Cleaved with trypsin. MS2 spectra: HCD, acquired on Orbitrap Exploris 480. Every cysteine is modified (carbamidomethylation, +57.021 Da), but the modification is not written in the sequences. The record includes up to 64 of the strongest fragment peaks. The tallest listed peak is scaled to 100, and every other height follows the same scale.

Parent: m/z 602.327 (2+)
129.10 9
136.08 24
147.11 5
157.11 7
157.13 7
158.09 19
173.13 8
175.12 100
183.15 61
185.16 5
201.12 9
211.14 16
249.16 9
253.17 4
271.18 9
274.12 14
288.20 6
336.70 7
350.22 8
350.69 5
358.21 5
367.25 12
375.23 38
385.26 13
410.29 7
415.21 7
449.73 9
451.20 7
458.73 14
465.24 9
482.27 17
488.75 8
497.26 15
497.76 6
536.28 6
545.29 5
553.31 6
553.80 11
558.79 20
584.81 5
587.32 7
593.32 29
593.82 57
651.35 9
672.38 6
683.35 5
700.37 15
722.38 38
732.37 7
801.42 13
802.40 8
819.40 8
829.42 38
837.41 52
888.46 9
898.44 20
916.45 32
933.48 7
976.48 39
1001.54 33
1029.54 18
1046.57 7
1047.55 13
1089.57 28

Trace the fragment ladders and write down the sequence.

With a charge of 2+, the precursor at m/z 602.327 amounts to 1202.639 Da as a neutral molecule.

y ions in order from the C-terminus, measured from water plus a proton (19.018):
y1 175.12: +156.10 = R
y2 288.20: +113.08 = L/I
y3 375.23: +87.03 = S
y5 651.35: +276.12 = a gap that could be E + F
y6 722.38: +71.03 = A
y7 837.41: +115.03 = D
MH+ - last y ion: 366.24 = an unassigned stretch

Stepping through the b ions from the N-terminus, beginning from a proton (1.007):
b2 211.14: +210.13 = a gap that could be L/I + P
b3 367.25: +156.11 = R
b4 482.27: +115.02 = D
b5 553.31: +71.04 = A
b6 700.37: +147.06 = F
b7 829.42: +129.05 = E
b8 916.45: +87.03 = S
b9 1029.54: +113.09 = L/I
MH+ - H2O - last b ion: 156.10 = R

Reading, N- to C-terminus: [gap 210.13]RDAFESLR (unresolved stretches are given as masses). L stands for leucine or isoleucine, which have the same mass.

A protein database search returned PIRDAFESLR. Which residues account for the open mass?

PI weighs 210.137, for the gap of 210.13.
Its calculated mass is 1202.641 Da, and the precursor gives 1202.639.

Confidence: 0.99
Assigned peaks:
ion	m/z
y1-H2O	157.11
y1-NH3	158.09
int. SL-CO	173.13
y1	175.12
a2	183.15
int. SL	201.12
b2	211.14
y2-NH3	271.18
y2	288.20
b3-NH3	350.22
b6^2	350.69
y3-NH3	358.21
b3	367.25
y3	375.23
b7^2	415.21
b8-H2O^2	449.73
b8^2	458.73
b4-NH3	465.24
b4	482.27
y8-NH3^2	488.75
y8^2	497.26
b5-NH3	536.28
y9-NH3^2	545.29
b5	553.31
y9^2	553.80
parent-H2O^2	593.32
parent-NH3^2	593.82
y5	651.35
a6	672.38
b6-NH3	683.35
b6	700.37
y6	722.38
a7	801.42
y7-H2O	819.40
b7	829.42
y7	837.41
a8	888.46
b8-H2O	898.44
b8	916.45
y8-NH3	976.48
a9	1001.54
b9	1029.54
y9-NH3	1089.57